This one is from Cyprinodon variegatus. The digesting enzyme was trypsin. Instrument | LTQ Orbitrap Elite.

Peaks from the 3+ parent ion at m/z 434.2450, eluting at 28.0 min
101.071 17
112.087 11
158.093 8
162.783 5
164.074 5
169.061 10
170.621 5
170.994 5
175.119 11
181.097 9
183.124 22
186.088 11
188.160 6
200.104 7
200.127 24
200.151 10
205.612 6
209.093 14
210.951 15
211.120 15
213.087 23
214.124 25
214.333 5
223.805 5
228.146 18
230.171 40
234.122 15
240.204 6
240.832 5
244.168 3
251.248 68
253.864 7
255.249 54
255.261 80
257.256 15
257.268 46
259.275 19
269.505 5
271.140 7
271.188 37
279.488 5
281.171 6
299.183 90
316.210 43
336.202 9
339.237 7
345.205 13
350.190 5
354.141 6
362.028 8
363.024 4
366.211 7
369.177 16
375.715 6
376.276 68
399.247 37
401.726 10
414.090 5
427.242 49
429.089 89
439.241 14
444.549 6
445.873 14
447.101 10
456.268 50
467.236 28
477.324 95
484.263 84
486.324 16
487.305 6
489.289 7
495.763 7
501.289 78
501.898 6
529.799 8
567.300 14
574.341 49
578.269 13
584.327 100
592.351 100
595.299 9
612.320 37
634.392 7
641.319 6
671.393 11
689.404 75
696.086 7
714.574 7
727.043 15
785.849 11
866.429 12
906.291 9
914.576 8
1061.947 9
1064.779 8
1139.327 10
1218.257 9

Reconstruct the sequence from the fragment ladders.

In neutral form, the 3+ precursor at m/z 434.2450 has a mass of 1299.713 Da.

The y-ion series, read from the C-terminus, with a start of 19.018 (water plus a proton):
y1 376.276: +357.258 = K(+229.16)
y2 477.324: +101.048 = T
y3 592.351: +115.027 = D
y4 689.404: +97.053 = P
Step from the last y ion to MH+: 611.32 = an unresolved gap

In the b series, reading runs from the N-terminus and begins at a proton (1.007):
b2 228.146: +227.139 = possibly A + R, or L/I + N, or Q + V
b3 299.183: +71.037 = A
b4 427.242: +128.059 = Q
b5 484.263: +57.021 = G
b6 612.320: +128.057 = Q

Putting the steps together: [227.139 Da]AQGQPDTK[TMT6plex]. This is not a full sequence.

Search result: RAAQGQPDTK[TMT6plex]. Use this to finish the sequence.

227.139 = RA (calculated 227.138)
The whole peptide comes to 1299.710 Da, against 1299.713 measured.

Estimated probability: 99%
Annotated peaks: y1 = 376.28, y2 = 477.32, y3 = 592.35, y4 = 689.40, y4^2 = 345.21, b2 = 228.15, b3 = 299.18, b4 = 427.24, b4^2 = 214.12, b5 = 484.26, b6 = 612.32, y3-18 = 574.34, y4-18 = 671.39, y4-18^2 = 336.20, b2-17 = 211.12, b3-18 = 281.17, b4-17^2 = 205.61, b5-17 = 467.24, b5-17^2 = 234.12, b6-17 = 595.30, a2 = 200.15, a3 = 271.19, a4 = 399.25, a5 = 456.27, a6 = 584.33, int AAQ = 271.14, imm. Q = 101.07, imm. R-17 = 112.09, intact tag = 230.17